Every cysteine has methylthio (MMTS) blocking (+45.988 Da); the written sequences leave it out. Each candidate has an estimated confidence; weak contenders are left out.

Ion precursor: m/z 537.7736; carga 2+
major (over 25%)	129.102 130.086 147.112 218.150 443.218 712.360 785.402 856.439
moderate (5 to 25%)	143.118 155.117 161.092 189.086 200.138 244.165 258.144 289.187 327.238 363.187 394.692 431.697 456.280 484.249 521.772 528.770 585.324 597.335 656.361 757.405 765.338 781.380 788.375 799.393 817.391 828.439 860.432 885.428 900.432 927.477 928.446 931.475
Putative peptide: RTPELDSEK
Probability correct: 99%
Modifications: none
Molecular formula: C44H75N13O18
Calculated mass: 1073.5353 Da
Precursor error: -2.5 ppm
Matched intensity: 49%
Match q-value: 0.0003
Protein's organism: Marchantia polymorpha
Peak identities:
y1 147.112
y1-H2O 129.102
y1-NH3 130.086
b6 712.360
y3 363.187
y8-H2O 900.432
b7 799.393
parent-H2O^2+ 528.770
b4 484.249
b7-H2O 781.380
y2-H2O 258.144
b5 597.335
y7 817.391

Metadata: The sample was prepared from Marchantia polymorpha. Digest: trypsin. Instrument used: Orbitrap Exploris 480. Fragmentation used: HCD.